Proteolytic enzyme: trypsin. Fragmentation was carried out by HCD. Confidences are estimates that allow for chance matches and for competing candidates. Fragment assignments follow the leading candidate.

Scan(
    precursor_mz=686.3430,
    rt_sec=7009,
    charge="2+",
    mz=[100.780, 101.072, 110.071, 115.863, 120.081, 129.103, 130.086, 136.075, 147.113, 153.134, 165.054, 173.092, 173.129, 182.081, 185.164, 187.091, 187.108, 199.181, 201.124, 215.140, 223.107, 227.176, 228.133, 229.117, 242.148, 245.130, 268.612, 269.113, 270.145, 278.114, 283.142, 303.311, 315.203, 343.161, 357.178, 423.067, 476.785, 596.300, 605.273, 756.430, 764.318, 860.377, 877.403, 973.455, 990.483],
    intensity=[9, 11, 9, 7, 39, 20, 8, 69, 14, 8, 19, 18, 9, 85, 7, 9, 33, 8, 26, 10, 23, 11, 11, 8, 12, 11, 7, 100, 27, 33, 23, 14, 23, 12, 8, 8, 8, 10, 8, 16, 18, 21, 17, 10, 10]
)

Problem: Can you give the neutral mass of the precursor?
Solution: In daltons, 1370.671, from (m/z − 1.00728) × 2.

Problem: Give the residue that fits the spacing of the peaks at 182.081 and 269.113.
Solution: Subtraction gives 87.032, which matches the residue mass of serine (S) (87.032).

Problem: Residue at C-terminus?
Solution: Y = tyrosine.

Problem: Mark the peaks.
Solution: 182.08 = y(1) | 269.11 = y(2) | 278.11 = b(2) | 764.32 = b(7) | 877.40 = b(8) | 990.48 = b(9) | 860.38 = b(8)-NH3 | 973.46 = b(9)-NH3 | 173.13 = int VT-CO | 199.18 = int LL-CO | 201.12 = int VT | 227.18 = int LL | 229.12 = int DL | 343.16 = int NDL | 136.08 = Imm-Y

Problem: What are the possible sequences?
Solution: YNVTGNDLLISY
Chance of being right: 0.99
Next best: n/a

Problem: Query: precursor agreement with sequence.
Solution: m/z (calc) = 686.3432; error = -0.3 ppm.

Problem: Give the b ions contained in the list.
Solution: b2, b7, b8 and b9.

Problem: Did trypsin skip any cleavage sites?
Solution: No missed sites.